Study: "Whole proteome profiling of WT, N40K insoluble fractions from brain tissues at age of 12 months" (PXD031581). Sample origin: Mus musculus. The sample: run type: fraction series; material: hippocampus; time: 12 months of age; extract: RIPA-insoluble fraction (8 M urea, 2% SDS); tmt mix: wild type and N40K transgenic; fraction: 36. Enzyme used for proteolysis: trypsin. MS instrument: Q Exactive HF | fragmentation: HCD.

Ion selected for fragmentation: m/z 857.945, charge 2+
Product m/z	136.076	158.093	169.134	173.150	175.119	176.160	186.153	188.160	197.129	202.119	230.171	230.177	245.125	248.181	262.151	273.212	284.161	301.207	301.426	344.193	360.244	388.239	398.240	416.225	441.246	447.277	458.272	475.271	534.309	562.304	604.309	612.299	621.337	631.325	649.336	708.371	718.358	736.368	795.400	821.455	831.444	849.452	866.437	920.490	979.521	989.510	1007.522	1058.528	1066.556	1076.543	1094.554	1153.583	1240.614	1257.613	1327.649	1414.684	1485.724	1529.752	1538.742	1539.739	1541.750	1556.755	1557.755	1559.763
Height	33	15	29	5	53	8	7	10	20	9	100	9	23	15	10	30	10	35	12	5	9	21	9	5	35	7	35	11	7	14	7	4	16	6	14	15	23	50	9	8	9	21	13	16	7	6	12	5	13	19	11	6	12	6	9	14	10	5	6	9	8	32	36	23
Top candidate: [TMT6plex]-ASSSSSIASSYPVSR - very strong, 99%
Elemental formula: C69[13C]4H120N19[15N]O27 | Theoretical neutral mass: 1713.8736 Da | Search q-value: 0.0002 | Protein match: Rho guanine nucleotide exchange factor 17 (Arhgef17, Q80U35) | Position in protein: 229-243 | Observed mass: 1713.875 Da | Order not fixed by the main ion series: P12-V13
Assigned peaks: y1 (175.119), y2 (262.151), y4 (458.272), y5 (621.337), y6 (708.371), y7 (795.400), y8 (866.437), y9 (979.521), y10 (1066.556), y11 (1153.583), y12 (1240.614), y13 (1327.649), y14 (1414.684), b1 (301.207), b2 (388.239), b3 (475.271), b4 (562.304), b5 (649.336), b6 (736.368), b7 (849.452), b8 (920.490), b9 (1007.522), b10 (1094.554), b11 (1257.613), y1-NH3 (158.093), y2-NH3 (245.125), y3-NH3 (344.193), y4-NH3 (441.246), y5-NH3 (604.309), y12-NH3^2 (612.299), b5-H2O (631.325), b6-H2O (718.358), b7-H2O (831.444), b9-H2O (989.510), b10-H2O (1076.543), a1 (273.212), a2 (360.244), a3 (447.277), a4 (534.309), a7 (821.455), int PV-CO (169.134), int PV (197.129), int PVS (284.161), immonium Y (136.076), whole tag (230.171)